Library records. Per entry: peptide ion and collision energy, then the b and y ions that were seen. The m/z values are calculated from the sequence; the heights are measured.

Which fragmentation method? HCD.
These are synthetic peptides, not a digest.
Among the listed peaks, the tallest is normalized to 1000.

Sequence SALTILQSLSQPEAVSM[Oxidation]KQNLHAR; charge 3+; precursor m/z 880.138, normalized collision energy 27
159.076 56 <b2>, 175.119 49 <y1>,
246.156 18 <y2>, 272.160 135 <b3>,
373.208 289 <b4>, 383.215 51 <y3>,
486.292 197 <b5>, 496.299 25 <y4>,
550.785 36 <y9++>, 599.376 109 <b6>,
610.342 53 <y5>, 635.838 27 <y11++>,
727.435 51 <b7>, 738.401 48 <y6>,
748.886 384 <y13++>, 812.915 88 <y14++>,
814.467 46 <b8>, 856.431 498 <y15++>,
912.973 291 <y16++>, 956.489 823 <y17++>,
1013.531 38 <y8>, 1020.518 737 <y18++>,
1077.060 1000 <y19++>, 1100.563 83 <y9>,
1133.602 275 <y20++>, 1184.126 181 <y21++>,
1270.668 32 <y11>, 1496.764 122 <y13>

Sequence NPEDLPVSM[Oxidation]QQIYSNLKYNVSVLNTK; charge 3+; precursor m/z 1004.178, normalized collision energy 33
147.113 123 <y1>, 212.103 405 <b2>,
248.160 228 <y2>, 341.146 219 <b3>,
362.203 393 <y3>, 456.173 1000 <b4>,
475.287 364 <y4>, 569.257 440 <b5>,
574.356 103 <y5>, 583.332 67 <y10++>,
661.388 440 <y6>, 760.456 102 <y7>,
765.378 92 <b7>, 821.944 107 <y14++>,
852.410 66 <b8>, 874.499 192 <y8>,
878.486 60 <y15++>, 1006.544 73 <y17++>,
1037.563 387 <y9>, 1123.578 118 <y19++>,
1165.658 189 <y10>, 1173.112 98 <y20++>,
1221.639 417 <y21++>, 1392.785 107 <y12>,
1479.817 205 <y13>, 1642.880 236 <y14>,
1755.964 89 <y15>

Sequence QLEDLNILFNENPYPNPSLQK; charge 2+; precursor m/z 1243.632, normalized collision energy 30
242.150 157 <b2>, 275.171 58 <y2>,
371.193 48 <b3>, 388.255 63 <y3>,
486.219 193 <b4>, 572.340 689 <y5>,
686.383 61 <y6>, 713.346 178 <b6>,
783.436 1000 <y7>, 826.430 166 <b7>,
939.515 60 <b8>, 946.499 65 <y8>,
1043.552 563 <y9>, 1157.595 252 <y10>,
1400.680 213 <y12>, 1547.749 176 <y13>,
1660.833 201 <y14>

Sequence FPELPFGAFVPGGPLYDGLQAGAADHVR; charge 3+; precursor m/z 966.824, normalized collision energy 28
175.119 82 <y1>, 245.128 144 <b2>,
274.187 46 <y2>, 363.188 11 <y7++>,
374.171 327 <b3>, 398.707 38 <y8++>,
411.246 150 <y3>, 462.736 97 <y9++>,
487.255 429 <b4>, 519.278 34 <y10++>,
526.273 82 <y4>, 547.789 144 <y11++>,
584.308 45 <b5>, 597.310 135 <y5>,
605.302 43 <y12++>, 668.347 81 <y6>,
686.834 91 <y13++>, 725.369 485 <y7>,
731.376 55 <b6>, 788.398 41 <b7>,
791.902 140 <y15++>, 796.406 451 <y8>,
820.413 41 <y16++>, 848.924 25 <y17++>,
859.435 136 <b8>, 897.450 1000 <y18++>,
924.465 380 <y9>, 946.984 138 <y19++>,
1006.503 142 <b9>, 1020.518 54 <y20++>,
1037.549 52 <y10>, 1056.037 24 <y21++>,
1084.548 62 <y22++>, 1094.570 214 <y11>,
1105.572 870 <b10>, 1158.082 32 <y23++>,
1206.608 547 <y24++>, 1209.597 223 <y12>,
1259.646 41 <b12>, 1263.150 26 <y25++>,
1316.667 188 <b13>, 1327.672 20 <y26++>,
1372.660 108 <y13>, 1526.804 43 <b15>,
1582.797 17 <y15>, 1793.893 79 <y18>,
1804.895 14 <b17>

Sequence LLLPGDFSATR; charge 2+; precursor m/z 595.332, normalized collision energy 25
175.119 25 <y1>, 227.175 840 <b2>,
340.259 229 <b3>, 348.669 141 <y6++>,
425.706 835 <y8++>, 434.236 17 <y4>,
482.248 561 <y9++>, 581.304 47 <y5>,
696.331 132 <y6>, 753.353 52 <y7>,
756.429 52 <b7>, 850.405 1000 <y8>,
963.489 129 <y9>